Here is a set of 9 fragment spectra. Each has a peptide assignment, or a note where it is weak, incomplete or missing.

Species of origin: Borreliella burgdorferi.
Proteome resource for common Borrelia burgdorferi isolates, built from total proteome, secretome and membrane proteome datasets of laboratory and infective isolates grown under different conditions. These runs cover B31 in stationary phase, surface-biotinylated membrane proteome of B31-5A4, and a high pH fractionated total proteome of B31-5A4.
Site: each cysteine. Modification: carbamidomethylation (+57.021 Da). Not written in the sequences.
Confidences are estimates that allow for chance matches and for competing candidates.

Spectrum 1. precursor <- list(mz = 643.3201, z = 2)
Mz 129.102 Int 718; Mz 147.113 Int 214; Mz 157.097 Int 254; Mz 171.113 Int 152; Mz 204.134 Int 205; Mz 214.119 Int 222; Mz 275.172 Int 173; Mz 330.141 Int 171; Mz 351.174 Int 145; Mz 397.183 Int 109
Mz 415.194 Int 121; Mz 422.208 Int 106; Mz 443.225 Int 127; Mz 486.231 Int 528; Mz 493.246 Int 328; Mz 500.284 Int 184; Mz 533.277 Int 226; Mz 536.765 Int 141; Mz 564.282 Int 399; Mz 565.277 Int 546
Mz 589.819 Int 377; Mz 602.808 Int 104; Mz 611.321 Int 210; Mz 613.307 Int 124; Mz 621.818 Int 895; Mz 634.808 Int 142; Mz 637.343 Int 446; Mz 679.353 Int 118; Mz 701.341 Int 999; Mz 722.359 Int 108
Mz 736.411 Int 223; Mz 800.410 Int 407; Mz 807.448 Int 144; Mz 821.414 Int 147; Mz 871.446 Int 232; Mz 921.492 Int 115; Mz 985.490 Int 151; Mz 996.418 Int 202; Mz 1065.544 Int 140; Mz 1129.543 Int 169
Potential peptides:
- (+42.01)-LGSNAVHAAM(+15.99)AGK isolated at M+1 [0.99]
Chemical formula: C53H89N17O18S
Theoretical neutral mass: 1283.6292 Da
Share of listed intensity explained: 64%
Ion assignments:
y1-H2O+	129.102
y1+	147.113
int AV	171.113
y2+	204.134
y3+	275.172
int GSNA	330.141
y7++	351.174
y4+	422.208
y5+	493.246
y6-CH4SO+	500.284
y12-CH4SO++	533.277
y11++	536.765
y6+	564.282
y12++	565.277
y7-CH4SO+	637.343
y7+	701.341
y8-CH4SO+	736.411
y8+	800.410
y9-CH4SO+	807.448
y9+	871.446
y10-CH4SO+	921.492
y10+	985.490
y12-CH4SO+	1065.544
y12+	1129.543

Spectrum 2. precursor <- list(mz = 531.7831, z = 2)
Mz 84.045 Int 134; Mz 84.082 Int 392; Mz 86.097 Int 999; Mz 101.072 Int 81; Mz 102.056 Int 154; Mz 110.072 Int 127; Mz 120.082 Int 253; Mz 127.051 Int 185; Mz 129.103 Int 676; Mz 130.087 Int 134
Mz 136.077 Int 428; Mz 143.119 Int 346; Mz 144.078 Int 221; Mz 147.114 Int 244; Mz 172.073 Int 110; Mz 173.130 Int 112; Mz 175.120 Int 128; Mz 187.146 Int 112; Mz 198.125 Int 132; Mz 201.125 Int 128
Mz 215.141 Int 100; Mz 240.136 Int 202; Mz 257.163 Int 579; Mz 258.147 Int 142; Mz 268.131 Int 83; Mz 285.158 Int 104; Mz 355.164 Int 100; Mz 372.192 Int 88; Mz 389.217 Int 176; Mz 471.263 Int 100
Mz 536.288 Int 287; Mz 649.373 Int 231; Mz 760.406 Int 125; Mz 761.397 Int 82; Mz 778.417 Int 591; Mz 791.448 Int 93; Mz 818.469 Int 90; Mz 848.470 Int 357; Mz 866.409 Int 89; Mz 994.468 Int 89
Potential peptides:
- (+42.01)-QLEINFQK isolated at M+1 [0.80]
- (+42.01)-Q(+0.98)LEINFQK [0.05]
The 1 Da shift has two readings: isotope or deamidation.
Ion assignments for the first candidate:
immonium E-H2O	84.045
immonium K-NH3	84.082
immonium L/I	86.097
immonium Q	101.072
immonium E	102.056
immonium F	120.082
y1-H2O+	129.103
y1-NH3+	130.087
y1+	147.114
y2-H2O+	257.163
y2-NH3+	258.147
y4+	536.288
y5+	649.373
y6-H2O+	760.406
y6-NH3+	761.397
y6+	778.417

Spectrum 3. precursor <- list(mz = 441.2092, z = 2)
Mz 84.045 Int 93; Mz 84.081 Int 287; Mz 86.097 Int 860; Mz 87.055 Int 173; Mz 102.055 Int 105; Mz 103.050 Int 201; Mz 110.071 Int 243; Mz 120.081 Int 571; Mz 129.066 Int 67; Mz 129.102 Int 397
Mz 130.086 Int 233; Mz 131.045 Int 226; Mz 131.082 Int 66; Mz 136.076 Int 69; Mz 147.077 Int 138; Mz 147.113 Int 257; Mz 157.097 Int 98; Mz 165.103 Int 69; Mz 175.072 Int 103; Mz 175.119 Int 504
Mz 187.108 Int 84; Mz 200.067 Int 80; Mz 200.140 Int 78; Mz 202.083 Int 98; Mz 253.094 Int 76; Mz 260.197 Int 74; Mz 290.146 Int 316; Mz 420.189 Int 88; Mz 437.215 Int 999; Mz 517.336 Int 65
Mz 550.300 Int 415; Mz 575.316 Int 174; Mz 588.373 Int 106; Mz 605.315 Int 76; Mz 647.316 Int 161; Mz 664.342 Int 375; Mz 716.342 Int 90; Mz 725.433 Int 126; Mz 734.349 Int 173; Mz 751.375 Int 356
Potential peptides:
- (+42.01)-SSNIFDR isolated at M+1 [0.90]
Chemical formula: C37H57N11O14
Theoretical neutral mass: 879.4086 Da
Share of listed intensity explained: 59%
Ion assignments:
immonium L/I	86.097
immonium N	87.055
a1+	102.055
immonium F	120.081
y1+	175.119
int SN	202.083
y2+	290.146
y3-NH3+	420.189
y3+	437.215
y4+	550.300
y5-NH3+	647.316
y5+	664.342
y6-NH3+	734.349
y6+	751.375

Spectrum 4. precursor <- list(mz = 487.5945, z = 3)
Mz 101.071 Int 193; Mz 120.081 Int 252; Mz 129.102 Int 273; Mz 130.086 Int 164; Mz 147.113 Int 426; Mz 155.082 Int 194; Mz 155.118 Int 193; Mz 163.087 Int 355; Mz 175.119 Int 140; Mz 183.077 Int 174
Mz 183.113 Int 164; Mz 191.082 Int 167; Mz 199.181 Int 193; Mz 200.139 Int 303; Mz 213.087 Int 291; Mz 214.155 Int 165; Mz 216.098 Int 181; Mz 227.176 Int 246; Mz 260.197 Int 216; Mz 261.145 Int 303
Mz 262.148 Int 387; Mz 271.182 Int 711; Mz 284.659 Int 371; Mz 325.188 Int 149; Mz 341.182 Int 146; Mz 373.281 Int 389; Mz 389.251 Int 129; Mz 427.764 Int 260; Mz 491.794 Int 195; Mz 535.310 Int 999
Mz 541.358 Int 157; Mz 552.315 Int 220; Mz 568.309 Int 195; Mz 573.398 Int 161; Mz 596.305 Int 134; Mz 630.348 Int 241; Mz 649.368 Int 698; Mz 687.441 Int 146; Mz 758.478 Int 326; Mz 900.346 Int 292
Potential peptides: unassigned

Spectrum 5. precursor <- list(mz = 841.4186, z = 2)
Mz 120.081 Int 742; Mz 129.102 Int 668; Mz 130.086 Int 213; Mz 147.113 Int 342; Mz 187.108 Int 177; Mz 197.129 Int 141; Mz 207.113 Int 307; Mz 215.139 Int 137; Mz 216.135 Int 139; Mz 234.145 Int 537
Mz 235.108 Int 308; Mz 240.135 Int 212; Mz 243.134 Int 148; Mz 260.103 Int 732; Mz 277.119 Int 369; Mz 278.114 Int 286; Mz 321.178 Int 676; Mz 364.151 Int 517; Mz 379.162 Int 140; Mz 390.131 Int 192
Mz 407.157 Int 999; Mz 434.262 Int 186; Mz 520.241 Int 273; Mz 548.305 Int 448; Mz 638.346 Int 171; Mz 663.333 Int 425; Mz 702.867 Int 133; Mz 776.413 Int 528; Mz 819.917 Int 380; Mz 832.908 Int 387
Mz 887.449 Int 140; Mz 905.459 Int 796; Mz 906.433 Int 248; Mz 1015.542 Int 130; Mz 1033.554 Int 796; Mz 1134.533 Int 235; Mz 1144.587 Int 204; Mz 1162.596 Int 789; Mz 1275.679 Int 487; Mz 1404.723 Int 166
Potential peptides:
- (+42.01)-SFELEKEIDNLSSK isolated at M+1 [0.99]
Chemical formula: C73H117N17O28
Theoretical neutral mass: 1679.8254 Da
Share of listed intensity explained: 53%
Ion assignments:
immonium F	120.081
y1-H2O+	129.102
y1-NH3+	130.086
y1+	147.113
int EL-CO	215.139
y2-H2O+	216.135
y2+	234.145
int EL	243.134
b2+	277.119
y3+	321.178
y4+	434.262
y5+	548.305
y11++	638.346
y6+	663.333
y12++	702.867
y9-H2O+	1015.542
y9+	1033.554
y10-H2O+	1144.587
y10+	1162.596
y11+	1275.679
y12+	1404.723

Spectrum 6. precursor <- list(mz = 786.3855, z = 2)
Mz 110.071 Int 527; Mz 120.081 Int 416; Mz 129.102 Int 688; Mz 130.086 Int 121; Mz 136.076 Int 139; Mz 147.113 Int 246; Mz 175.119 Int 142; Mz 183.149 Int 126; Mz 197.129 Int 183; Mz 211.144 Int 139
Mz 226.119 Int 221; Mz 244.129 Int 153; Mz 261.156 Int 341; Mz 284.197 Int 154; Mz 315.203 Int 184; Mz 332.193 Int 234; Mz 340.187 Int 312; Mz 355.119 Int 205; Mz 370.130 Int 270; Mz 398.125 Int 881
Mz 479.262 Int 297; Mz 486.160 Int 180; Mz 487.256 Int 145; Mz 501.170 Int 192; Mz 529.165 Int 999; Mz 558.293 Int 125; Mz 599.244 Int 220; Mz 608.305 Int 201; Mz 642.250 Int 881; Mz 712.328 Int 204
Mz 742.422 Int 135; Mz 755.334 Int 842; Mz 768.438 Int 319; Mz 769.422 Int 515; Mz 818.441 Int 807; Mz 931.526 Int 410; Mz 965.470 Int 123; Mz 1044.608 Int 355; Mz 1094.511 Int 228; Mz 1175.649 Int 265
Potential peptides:
- (+42.01)-GCHMILPIEFANK [0.90]
Chemical formula: C70H110N18O19S2
Theoretical neutral mass: 1570.7636 Da
Share of listed intensity explained: 43%
Ion assignments:
immonium H	110.071
immonium F	120.081
y1-H2O+	129.102
y1-NH3+	130.086
y1+	147.113
y2-NH3+	244.129
y2+	261.156
y3+	332.193
int PIE	340.187
y4+	479.262
int PIEF	487.256
int PIEFA	558.293
y5+	608.305
y7+	818.441
y8+	931.526
y9+	1044.608
y10+	1175.649

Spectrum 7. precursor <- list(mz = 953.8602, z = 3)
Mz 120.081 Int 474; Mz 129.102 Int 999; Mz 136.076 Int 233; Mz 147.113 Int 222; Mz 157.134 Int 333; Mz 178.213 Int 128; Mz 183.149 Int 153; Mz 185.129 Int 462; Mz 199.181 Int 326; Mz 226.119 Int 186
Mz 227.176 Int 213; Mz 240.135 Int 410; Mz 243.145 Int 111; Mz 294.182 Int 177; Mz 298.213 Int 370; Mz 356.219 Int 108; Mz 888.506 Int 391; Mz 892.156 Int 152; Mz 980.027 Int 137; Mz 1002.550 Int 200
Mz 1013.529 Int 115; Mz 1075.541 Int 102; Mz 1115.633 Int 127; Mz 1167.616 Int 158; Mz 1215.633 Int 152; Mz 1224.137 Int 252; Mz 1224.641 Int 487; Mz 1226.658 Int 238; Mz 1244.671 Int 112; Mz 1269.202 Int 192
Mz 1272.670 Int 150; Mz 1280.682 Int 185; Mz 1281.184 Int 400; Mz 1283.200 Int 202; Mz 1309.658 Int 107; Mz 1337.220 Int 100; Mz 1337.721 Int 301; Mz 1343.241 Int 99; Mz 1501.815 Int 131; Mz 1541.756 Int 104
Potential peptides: unidentified

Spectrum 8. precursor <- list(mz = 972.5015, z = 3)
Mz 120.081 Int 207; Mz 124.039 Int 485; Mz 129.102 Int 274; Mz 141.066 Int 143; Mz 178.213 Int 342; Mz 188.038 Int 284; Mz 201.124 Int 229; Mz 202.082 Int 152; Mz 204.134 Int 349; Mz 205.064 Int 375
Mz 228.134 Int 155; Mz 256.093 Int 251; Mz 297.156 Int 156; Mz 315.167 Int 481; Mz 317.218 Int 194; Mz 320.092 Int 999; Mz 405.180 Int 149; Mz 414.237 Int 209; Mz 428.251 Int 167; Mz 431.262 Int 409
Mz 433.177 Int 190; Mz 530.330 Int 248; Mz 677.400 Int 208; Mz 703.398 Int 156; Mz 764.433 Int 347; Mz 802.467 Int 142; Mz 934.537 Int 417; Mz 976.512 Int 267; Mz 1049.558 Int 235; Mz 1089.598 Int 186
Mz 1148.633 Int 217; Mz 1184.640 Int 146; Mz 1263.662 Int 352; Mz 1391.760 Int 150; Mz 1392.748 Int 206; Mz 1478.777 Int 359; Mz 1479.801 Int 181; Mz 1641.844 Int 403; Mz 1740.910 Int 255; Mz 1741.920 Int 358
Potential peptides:
- GM(+15.99)DLNSILNSIVYSKDVDGLSFVNLGK isolated at M+1 [0.90]
Chemical formula: C128H208N32O43S
Theoretical neutral mass: 2913.4794 Da
Share of listed intensity explained: 83%
Ion assignments:
immonium F	120.081
y1-H2O+	129.102
b2-CH4SO+	141.066
int SI	201.124
int NS	202.082
y2+	204.134
b2+	205.064
int LN	228.134
b3-CH4SO+	256.093
int LNS-H2O	297.156
int LNS	315.167
y3+	317.218
b3+	320.092
a4+	405.180
y4-NH3+	414.237
int LNSI	428.251
y4+	431.262
b4+	433.177
y5+	530.330
y6+	677.400
y7+	764.433
y9+	934.537
y10+	1049.558
y11+	1148.633
y22++	1184.640
y12+	1263.662
y13+	1391.760
y13+ 13C	1392.748
y14+	1478.777
y14+ 13C	1479.801
y15+	1641.844
y16+	1740.910
y16+ 13C	1741.920

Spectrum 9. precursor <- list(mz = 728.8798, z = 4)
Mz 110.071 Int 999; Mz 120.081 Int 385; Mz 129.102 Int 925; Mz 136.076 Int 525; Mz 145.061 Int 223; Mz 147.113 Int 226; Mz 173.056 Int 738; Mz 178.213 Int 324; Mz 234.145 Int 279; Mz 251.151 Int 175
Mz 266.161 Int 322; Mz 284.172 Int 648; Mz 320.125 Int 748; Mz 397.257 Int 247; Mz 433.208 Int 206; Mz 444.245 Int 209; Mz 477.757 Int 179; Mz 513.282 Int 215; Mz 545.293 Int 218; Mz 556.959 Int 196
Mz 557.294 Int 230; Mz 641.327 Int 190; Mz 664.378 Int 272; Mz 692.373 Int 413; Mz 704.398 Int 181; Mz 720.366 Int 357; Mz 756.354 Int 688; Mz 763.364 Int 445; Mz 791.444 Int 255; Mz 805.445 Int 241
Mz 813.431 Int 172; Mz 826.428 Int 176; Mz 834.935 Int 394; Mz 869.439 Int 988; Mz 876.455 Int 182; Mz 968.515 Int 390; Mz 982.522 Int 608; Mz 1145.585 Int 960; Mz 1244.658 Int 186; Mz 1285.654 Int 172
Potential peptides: no peptide assigned